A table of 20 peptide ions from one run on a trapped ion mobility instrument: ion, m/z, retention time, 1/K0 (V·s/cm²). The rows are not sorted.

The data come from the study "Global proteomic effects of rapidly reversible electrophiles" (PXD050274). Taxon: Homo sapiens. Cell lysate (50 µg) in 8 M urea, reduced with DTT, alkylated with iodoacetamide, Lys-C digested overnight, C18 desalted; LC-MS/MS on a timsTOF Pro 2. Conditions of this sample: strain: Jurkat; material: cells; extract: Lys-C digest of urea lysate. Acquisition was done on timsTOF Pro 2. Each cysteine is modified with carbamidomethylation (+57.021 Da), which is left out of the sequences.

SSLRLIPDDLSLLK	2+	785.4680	41.4	1.038
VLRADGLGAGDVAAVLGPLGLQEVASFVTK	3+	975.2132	54.7	1.026
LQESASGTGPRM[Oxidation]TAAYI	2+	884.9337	27.2	1.052
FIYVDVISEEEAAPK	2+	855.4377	39.2	1.123
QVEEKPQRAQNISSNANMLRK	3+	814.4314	31.0	1.028
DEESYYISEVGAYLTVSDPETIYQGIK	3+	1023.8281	51.1	1.047
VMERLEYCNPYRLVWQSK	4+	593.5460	35.0	0.831
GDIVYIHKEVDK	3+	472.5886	21.4	0.725
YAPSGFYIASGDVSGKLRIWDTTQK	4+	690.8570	38.6	0.952
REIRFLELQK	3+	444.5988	27.6	0.770
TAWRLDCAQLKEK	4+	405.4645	25.9	0.732
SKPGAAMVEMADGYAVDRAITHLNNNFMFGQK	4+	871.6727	40.9	1.027
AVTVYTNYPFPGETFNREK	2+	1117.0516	34.5	1.218
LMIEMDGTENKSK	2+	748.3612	25.6	1.025
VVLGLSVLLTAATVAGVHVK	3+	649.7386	53.5	0.953
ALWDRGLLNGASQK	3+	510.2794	32.6	0.750
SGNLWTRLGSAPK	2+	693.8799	29.6	0.995
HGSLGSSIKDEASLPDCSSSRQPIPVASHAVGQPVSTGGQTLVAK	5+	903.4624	29.5	1.099
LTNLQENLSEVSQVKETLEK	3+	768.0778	36.6	0.978
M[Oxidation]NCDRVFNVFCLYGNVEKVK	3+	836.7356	38.6	1.043